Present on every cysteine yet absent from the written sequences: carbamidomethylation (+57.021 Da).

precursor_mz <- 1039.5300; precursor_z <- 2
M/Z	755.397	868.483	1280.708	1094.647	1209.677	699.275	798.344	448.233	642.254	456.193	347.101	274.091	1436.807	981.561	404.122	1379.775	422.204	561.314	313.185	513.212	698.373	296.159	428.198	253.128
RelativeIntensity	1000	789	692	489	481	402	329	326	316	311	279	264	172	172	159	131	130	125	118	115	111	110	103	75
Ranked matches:
1. [-17.0265]-QLACGEGVADLIIGHLCIR - firm, 99%
Formula: C89H148N26O27S2 | Theoretical neutral mass: 2077.0449 Da | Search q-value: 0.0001 | Precursor neutral mass: 2077.045 Da | Order not fixed by the main ion series: Q1-A3, C17-R19
Interpreted peaks: y(6) (755.397) | y(7) (868.483) | y(11) (1280.708) | y(9) (1094.647) | y(10) (1209.677) | b(7) (699.275) | b(8) (798.344) | y(3) (448.233) | b(6) (642.254) | b(4) (456.193) | internal CGE (347.101) | y(13) (1436.807) | y(8) (981.561) | internal CGEG (404.122) | y(12) (1379.775) | y(4) (561.314) | b(5) (513.212) | y(5) (698.373) | b(3) (296.159) | a(4) (428.198)

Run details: The peptides result from digestion with trypsin.